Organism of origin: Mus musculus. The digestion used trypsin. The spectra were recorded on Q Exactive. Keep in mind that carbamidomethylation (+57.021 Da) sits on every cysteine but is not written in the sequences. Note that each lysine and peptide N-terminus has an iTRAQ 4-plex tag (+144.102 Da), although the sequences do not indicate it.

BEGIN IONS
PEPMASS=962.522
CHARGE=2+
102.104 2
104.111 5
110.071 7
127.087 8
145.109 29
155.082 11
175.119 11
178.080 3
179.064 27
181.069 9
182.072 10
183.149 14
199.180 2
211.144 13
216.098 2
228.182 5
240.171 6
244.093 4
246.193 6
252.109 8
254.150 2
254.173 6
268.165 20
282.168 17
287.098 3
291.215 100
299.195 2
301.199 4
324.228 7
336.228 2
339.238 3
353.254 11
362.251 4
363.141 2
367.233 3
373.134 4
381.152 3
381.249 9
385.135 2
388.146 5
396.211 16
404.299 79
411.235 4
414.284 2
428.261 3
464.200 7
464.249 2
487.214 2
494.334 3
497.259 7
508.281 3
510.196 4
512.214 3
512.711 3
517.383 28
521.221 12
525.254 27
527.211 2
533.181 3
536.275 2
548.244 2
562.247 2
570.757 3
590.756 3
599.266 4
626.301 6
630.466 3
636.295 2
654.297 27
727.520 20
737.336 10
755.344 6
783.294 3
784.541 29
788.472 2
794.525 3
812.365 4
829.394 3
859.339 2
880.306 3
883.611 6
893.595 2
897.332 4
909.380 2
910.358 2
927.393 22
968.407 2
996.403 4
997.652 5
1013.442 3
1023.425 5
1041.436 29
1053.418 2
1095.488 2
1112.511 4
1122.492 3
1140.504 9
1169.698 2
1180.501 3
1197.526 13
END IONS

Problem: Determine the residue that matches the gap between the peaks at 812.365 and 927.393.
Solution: A gap of 115.028 fits aspartate (D), residue mass 115.027.

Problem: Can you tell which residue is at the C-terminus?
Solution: It is lysine (K).

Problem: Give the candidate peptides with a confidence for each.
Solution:
#1 HNEETGDNVGPLIIK	very strong, 99%

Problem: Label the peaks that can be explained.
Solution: 110.071 imm. H | 127.087 int GP-CO | 145.109 cleaved tag | 155.082 int GP | 183.149 int PL-CO | 211.144 int PL | 216.098 int NE-CO | 244.093 int NE | 254.150 int VGP | 254.173 a1 | 268.165 int GPL | 282.168 b1 | 287.098 int GDN | 291.215 y1 | 324.228 int PLI | 367.233 int VGPL | 373.134 int NEE | 381.249 int GPLI | 388.146 int TGDN | 396.211 b2 | 404.299 y2 | 464.200 b7++ | 497.259 a3 | 512.214 b8-H2O++ | 512.711 b8-NH3++ | 517.383 y3 | 521.221 b8++ | 525.254 b3 | 562.247 b9-NH3++ | 570.757 b9++ | 590.756 b10-NH3++ | 599.266 b10++ | 626.301 a4 | 630.466 y4 | 654.297 b4 | 727.520 y5 | 737.336 b5-H2O | 755.344 b5 | 784.541 y6 | 812.365 b6 | 883.611 y7 | 909.380 b7-H2O | 910.358 b7-NH3 | 927.393 b7 | 997.652 y8 | 1013.442 a8 | 1023.425 b8-H2O | 1041.436 b8 | 1112.511 a9 | 1122.492 b9-H2O | 1140.504 b9 | 1169.698 y10 | 1180.501 b10-NH3 | 1197.526 b10

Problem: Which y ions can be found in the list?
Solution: y1, y2, y3, y4, y5, y6, y7, y8 and y10.

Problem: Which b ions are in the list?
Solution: b1, b2, b3, b4, b5, b6, b7, b8, b9 and b10.

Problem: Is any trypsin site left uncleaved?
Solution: No missed cleavages.